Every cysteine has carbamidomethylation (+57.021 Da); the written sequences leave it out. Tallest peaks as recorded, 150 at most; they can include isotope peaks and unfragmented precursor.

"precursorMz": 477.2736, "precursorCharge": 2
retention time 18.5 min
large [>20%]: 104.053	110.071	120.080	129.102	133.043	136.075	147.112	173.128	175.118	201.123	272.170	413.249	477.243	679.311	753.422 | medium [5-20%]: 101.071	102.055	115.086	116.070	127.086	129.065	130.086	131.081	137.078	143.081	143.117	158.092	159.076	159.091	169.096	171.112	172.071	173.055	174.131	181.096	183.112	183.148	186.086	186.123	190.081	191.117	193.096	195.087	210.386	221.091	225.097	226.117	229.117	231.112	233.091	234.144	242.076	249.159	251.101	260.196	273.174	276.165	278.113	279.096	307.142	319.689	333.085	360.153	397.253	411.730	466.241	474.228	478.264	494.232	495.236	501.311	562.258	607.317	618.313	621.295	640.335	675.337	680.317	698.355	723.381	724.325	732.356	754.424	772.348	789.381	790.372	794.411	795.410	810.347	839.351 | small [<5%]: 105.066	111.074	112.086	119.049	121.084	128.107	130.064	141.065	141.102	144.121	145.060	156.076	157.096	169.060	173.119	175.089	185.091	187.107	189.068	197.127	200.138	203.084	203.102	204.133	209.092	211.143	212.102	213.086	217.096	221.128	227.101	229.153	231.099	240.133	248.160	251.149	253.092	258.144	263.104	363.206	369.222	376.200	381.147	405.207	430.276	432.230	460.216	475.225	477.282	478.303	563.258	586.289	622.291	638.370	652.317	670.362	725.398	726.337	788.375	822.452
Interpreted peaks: y1 +K (147.112), y2 +L (260.196), y3 +H (397.253), y5 +NE (640.335), y6 +I (753.422), b2 +SI (201.123), y1-H2O (129.102), y1-NH3 (130.086), b2-H2O (183.112), a2 (173.128), int NEH (381.147), int INEH (494.232), imm E (102.055), imm H (110.071), imm H isotope (111.074), a2 isotope (174.131), int INEH isotope (495.236), y6 isotope (754.424)
Candidate sequences:
- SIINEHLK (60%)
- none of these (40%)
Measured neutral mass: 952.533 Da

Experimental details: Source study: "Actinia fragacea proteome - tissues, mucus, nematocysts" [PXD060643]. Biological source: Actinia fragacea. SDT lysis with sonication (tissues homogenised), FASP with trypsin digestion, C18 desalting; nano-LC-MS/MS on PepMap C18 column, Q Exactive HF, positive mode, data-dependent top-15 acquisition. Sample details: extract: SDT buffer protein extract, trypsin digest. The sample was digested using trypsin. Instrument = Q Exactive HF; fragmentation = HCD.